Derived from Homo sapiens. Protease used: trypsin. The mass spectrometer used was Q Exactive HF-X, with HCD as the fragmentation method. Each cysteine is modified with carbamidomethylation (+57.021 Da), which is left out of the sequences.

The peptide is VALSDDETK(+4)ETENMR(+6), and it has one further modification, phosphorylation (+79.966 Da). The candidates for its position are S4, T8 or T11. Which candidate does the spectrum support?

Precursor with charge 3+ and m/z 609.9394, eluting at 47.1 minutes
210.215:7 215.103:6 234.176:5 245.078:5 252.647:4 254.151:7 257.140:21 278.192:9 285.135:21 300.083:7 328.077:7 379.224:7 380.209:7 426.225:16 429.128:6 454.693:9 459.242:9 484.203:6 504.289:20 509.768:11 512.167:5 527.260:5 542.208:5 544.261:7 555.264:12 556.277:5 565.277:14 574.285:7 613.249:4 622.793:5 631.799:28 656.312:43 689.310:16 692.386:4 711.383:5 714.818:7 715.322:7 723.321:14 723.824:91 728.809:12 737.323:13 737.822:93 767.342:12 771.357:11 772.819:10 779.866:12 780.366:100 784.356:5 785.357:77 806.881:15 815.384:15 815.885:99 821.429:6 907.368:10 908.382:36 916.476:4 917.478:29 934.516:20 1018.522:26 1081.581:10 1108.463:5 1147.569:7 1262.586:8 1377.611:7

Result: site S4, VALS(ph)DDETK(+4)ETENMR(+6). y10++ at 631.799, y11++ at 689.310 and y8 at 1018.522: consistent with S4, not with T8. For y5 at 656.312, y6 at 785.357 and y7 at 917.478, S4 gives a match and placement on T11 gives none.

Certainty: very strong, 99%
Peak identities: 234.176 int(TK(+4)), 245.078 int(DE), 426.225 y3, 459.242 y7++, 509.768 y8++, 555.264 y4, 565.277 y9-H2O++, 574.285 y9++, 622.793 y10-H2O++, 631.799 y10++, 656.312 y5, 689.310 y11++, 723.824 y12-H3PO4++, 767.342 y6-H2O, 772.819 y12++, 780.366 y13-H3PO4++, 785.357 y6, 815.885 y14-H3PO4++, 917.478 y7, 1018.522 y8, 1147.569 y9, 1262.586 y10, 1377.611 y11